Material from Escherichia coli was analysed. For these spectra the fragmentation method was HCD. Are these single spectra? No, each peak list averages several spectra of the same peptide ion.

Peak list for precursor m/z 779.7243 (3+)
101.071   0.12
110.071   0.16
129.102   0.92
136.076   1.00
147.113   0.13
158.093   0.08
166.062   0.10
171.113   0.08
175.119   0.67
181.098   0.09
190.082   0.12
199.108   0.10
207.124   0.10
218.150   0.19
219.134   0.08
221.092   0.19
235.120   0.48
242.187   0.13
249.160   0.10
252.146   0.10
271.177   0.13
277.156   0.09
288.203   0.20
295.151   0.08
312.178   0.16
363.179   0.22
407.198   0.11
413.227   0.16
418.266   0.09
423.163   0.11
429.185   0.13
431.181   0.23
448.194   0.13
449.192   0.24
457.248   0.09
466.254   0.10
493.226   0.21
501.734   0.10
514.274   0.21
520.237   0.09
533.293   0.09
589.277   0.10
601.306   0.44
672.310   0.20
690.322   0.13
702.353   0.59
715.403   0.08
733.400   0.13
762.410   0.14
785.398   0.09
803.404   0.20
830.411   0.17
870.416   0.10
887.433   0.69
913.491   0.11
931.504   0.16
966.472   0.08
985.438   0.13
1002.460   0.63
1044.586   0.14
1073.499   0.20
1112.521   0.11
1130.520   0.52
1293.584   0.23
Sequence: LKPHQEPTLYGAN(+0.98)GQTSTTHR
Probability: 98%
Formula: C100H157N31O34 | Monoisotopic mass: 2336.1509 Da | Backbone bonds with an ion: 15 of 20 | Protein: Flagella synthesis protein FlgN (flgN, P43533) | Location: 111-131 | Taxon: Escherichia coli
Assigned peaks:
mz,ion
101.071,Imm-Q
110.071,Imm-H
136.076,Imm-Y
158.093,y1-NH3
171.113,int(PT-CO)
175.119,y1
181.098,int(PT-H2O)
199.108,int(PT)
207.124,int(PH-CO)
221.092,int(YG)
235.120,int(PH)
242.187,b2
249.160,int(LY-CO)
277.156,int(LY)
295.151,y2-NH3
312.178,y2
363.179,int(PHQ)
407.198,y7-NH3(2+)
413.227,y3
457.248,b8-H2O(2+)
466.254,b8(2+)
493.226,y9-NH3(2+)
501.734,y9(2+)
514.274,y4
589.277,int(PHQEP)
601.306,y5
690.322,int(PHQEPT)
702.353,y6
733.400,b6
830.411,y7
870.416,y8-NH3
887.433,y8
913.491,b8-H2O
931.504,b8
985.438,y9-NH3
1002.460,y9
1044.586,b9
1073.499,y10
1130.520,y11
1293.584,y12